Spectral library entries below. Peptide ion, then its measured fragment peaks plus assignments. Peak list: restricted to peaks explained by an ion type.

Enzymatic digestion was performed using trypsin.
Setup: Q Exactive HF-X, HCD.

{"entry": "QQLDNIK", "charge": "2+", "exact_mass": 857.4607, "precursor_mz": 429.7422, "mzs": [101.073,129.104,130.088,147.115,239.117,240.101,257.129,260.201,301.685,343.167,353.187,356.708,420.739,467.231,472.249,489.274,581.277,602.361,694.367,713.395], "intensities": [9,32,27,48,15,52,6,17,4,14,6,6,100,15,8,61,40,69,13,12], "ion": ["a1","y1-H2O","y1-NH3","y1","b2-H2O","b2-NH3","b2","y2","y5++","internal LDN","b3-NH3","y6-H2O++","precursor-H2O++","b4-H2O","y4-NH3","y4","b5-H2O","y5","b6-H2O","y6-NH3"]}
Est. probability: 90%

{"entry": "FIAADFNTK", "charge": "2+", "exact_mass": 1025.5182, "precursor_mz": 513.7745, "mzs": [120.083,129.104,130.088,147.115,233.168,248.165,258.112,261.163,345.180,362.209,509.279,624.308,695.340,748.373,749.364,766.384], "intensities": [80,32,15,26,100,6,6,19,4,9,12,9,11,4,4,70], "ion": ["imm(F)","y1-H2O","y1-NH3","y1","a2","y2","internal AAD","b2","y3-NH3","y3","y4","y5","y6","y7-H2O","y7-NH3","y7"]}
Est. probability: 99%

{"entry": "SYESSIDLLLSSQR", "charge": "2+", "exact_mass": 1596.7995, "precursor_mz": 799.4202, "mzs": [101.073,102.057,136.078,175.122,189.090,199.074,201.127,217.085,223.111,251.106,265.122,293.118,303.181,342.209,362.139,380.151,390.215,403.189,449.170,467.184,477.249,536.203,590.335,649.293,703.421,764.320,782.325,816.506,877.408,895.413,931.534,1044.622,1131.652,1218.686,1329.722,1347.730], "intensities": [2,5,12,9,3,5,3,5,100,54,2,8,5,2,5,23,19,3,4,5,50,6,43,4,34,3,3,23,2,2,55,22,20,30,4,13], "ion": ["imm(Q)","imm(E)","imm(Y)","y1","internal ES-CO","internal ES-H2O","internal SI","internal ES","a2","b2","internal YE-CO","internal YE","y2","internal IDL","b3-H2O","b3","y3","internal SSID","b4-H2O","b4","y4","b5-H2O","y5","b6-H2O","y6","b7-H2O","b7","y7","b8-H2O","b8","y8","y9","y10","y11","y12-H2O","y12"]}
Est. probability: 99%

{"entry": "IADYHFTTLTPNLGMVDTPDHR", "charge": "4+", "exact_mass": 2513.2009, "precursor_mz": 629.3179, "mzs": [104.055,120.083,157.136,175.122,185.131,262.636,312.182,313.157,325.191,382.215,420.214,451.227,513.257,514.247,524.264,600.289,625.315,676.336,740.342,839.415,931.444,949.456,1027.480,1044.527,1062.541], "intensities": [22,36,24,24,18,19,100,11,17,13,10,13,10,12,41,10,43,32,52,30,18,20,38,12,12], "ion": ["imm(M)","imm(F)","a2","y1","b2","y4++","y2","internal TPN","internal PNL","internal PNLG","y7++","y12+++","internal PNLGM","y9++","y4","b5","y5","y12++","y6","y7","b8-H2O","b8","y9","b19++","b9"]}
Est. probability: 99%